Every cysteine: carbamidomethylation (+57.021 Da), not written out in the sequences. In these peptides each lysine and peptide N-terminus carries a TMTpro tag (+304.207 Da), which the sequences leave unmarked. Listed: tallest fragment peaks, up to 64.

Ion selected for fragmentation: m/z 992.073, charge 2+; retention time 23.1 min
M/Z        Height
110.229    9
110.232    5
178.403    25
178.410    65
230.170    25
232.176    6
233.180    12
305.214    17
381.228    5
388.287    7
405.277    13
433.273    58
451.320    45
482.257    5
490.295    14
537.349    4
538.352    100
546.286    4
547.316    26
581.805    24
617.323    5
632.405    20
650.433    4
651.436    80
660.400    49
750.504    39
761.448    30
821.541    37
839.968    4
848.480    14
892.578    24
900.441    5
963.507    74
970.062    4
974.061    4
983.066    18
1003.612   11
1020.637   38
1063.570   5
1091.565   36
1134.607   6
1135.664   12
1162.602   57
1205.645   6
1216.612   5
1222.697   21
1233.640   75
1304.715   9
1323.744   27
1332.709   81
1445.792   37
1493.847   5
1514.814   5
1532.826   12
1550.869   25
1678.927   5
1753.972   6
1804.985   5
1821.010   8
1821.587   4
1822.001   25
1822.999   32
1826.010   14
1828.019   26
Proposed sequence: QGGITSDQAAVISK (very strong)
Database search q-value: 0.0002
Protein: COMM domain-containing protein 1 (COMMD1, Q8N668)
Position in protein: 83-96
Neutral mass: 1982.131 Da
Assignments:
tag ion	305.214
a1	405.277
b1	433.273
y1	451.320
b2	490.295
y2	538.352
b3	547.316
a4	632.405
y3	651.436
b4	660.400
y4	750.504
b5	761.448
y5	821.541
b6	848.480
y6	892.578
b7	963.507
prec-H2O^2	983.066
y7-NH3	1003.612
y7	1020.637
a8	1063.570
b8	1091.565
a9	1134.607
y8	1135.664
b9	1162.602
a10	1205.645
b10-NH3	1216.612
y9	1222.697
b10	1233.640
a11	1304.715
y10	1323.744
b11	1332.709
b12	1445.792
y12	1493.847
b13-H2O	1514.814
b13	1532.826
y13	1550.869

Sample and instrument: Material from Homo sapiens was analysed. Peptides were generated by digestion with trypsin. Precursors were fragmented using HCD; instrument: Orbitrap Fusion Lumos.